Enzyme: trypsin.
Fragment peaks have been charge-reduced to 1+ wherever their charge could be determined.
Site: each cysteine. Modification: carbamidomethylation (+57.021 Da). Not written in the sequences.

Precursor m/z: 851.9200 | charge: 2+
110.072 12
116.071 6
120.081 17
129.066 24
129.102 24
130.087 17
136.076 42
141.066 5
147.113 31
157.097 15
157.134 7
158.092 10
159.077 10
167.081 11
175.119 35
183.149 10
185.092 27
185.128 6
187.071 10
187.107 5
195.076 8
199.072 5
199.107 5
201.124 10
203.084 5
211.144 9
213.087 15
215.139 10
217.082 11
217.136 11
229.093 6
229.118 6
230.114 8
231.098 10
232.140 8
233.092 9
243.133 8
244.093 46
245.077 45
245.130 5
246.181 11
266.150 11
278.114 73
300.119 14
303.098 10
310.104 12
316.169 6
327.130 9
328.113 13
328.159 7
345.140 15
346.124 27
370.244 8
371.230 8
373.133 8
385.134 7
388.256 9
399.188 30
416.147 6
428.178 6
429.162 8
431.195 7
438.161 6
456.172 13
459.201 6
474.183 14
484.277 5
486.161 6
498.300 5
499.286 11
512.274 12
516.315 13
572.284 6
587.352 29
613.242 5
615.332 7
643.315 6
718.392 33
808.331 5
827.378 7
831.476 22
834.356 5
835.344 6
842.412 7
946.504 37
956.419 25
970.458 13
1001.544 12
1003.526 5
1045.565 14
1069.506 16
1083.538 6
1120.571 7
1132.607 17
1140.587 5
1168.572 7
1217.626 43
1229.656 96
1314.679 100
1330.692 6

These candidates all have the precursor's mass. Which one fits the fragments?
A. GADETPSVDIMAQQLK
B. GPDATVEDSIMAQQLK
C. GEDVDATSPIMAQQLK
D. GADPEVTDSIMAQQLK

Which one? A, GADETPSVDIMAQQLK. Matched fragment ions of the b and y series: 15 for A, 6 for B, 7 for C and 8 for D.

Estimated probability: 0.99
Peak identities: b2 (129.066), y1-H2O (129.102), y1-NH3 (130.087), y1 (147.113), b3 (244.093), int. IMA (316.169), int. DET-H2O (328.113), int. AQQ (328.159), a4 (345.140), int. DET (346.124), y3-H2O (370.244), y3-NH3 (371.230), b4 (373.133), y3 (388.256), int. PSVD (399.188), int. DIMA (431.195), b5-H2O (456.172), int. MAQQ (459.201), b5 (474.183), y4-H2O (498.300), y4-NH3 (499.286), int. PSVDI (512.274), y4 (516.315), y5 (587.352), y11^2 (615.332), int. PSVDIM (643.315), y6 (718.392), y7 (831.476), y8 (946.504), y9 (1045.565), y10 (1132.607), y11 (1229.656)